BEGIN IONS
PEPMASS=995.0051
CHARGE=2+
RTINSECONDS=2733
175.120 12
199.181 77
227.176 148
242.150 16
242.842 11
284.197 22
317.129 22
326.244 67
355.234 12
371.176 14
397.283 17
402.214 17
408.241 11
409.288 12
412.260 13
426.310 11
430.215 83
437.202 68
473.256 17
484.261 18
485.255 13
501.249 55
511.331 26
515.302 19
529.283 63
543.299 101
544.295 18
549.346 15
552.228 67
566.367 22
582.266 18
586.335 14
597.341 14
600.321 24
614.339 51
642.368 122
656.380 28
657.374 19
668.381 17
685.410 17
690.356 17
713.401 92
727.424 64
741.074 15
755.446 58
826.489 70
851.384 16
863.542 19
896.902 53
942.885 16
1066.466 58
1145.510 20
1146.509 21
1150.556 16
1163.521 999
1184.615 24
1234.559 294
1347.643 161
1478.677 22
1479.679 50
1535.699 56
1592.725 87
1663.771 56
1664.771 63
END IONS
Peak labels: 1163.521 [y11], 1234.559 [y12], 1347.643 [y13], 227.176 [b2], 642.368 [b7], 1592.725 [y16], 199.181 [a2], 826.489 [b9], 437.202 [y3], 326.244 [b3], 552.228 [y4], 1664.771 [y17+i], 755.446 [b8], 1066.466 [y10], 1535.699 [y15], 1663.771 [y17], 511.331 [b6], 284.197 [int(LVA)], 317.129 [int(AGGM)], 1478.677 [y14], 1146.509 [y11-17], 1145.510 [y11-18], 582.266 [y11^2], 397.283 [b4], 851.384 [y7], 175.120 [y1]
Proposed peptide: ILVAGGMLAPGGTLADDMMR
Match confidence: confident, 99%
Next best: none
Modifications: none
Theoretical neutral mass: 1987.9893 Da
Precursor error: +3.2 ppm
Explained intensity: 71%
Bonds covered: 13 of 19
Stretches of unproven order: G11-T13, L14-D16

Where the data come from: The analysed material came from Homo sapiens. Fragmented by HCD.